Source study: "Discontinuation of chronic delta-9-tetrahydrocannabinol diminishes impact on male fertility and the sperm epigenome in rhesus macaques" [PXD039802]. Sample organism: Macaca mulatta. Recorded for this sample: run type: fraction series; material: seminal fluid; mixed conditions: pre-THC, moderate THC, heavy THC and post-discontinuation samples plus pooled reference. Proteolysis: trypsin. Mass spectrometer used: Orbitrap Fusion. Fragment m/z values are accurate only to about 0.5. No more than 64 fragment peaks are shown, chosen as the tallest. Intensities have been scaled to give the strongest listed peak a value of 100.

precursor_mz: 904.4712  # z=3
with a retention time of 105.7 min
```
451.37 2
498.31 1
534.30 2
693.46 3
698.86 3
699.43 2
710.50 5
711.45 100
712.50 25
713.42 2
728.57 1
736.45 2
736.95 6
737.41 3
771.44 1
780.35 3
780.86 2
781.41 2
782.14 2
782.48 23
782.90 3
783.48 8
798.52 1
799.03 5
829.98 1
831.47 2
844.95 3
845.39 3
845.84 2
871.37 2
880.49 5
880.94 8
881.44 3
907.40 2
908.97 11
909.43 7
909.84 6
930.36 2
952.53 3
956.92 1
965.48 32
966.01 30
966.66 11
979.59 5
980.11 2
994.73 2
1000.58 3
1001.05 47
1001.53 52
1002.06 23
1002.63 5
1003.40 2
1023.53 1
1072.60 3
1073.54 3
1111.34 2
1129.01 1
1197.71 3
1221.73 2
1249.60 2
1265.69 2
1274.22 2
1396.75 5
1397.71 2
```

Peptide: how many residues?
Residue count: 20.

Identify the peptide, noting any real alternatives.
[TMTpro]-ADAMTLDGGLM[Oxidation]YEAGLAPYK[TMTpro]
How sure: probable, 90%
Alternative assignments: [TMTpro]-ADAM[Oxidation]TLDGGLMYEAGLAPYK[TMTpro] - outside chance, 5%
The doubt is over which residue is modified.

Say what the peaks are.
451.37	y1
698.86	b11^2
711.45	y3
712.50	y3 M+1
780.35	b12^2
782.48	y4
844.95	b13^2
880.49	b14^2
908.97	b15^2
952.53	y6
965.48	b16^2
1001.05	b17^2
1249.60	b10
1396.75	b11
1397.71	b11 M+1

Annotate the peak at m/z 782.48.
At m/z 782.48 the ion is y4, which denotes the last 4 residues (APYK), charge 1+.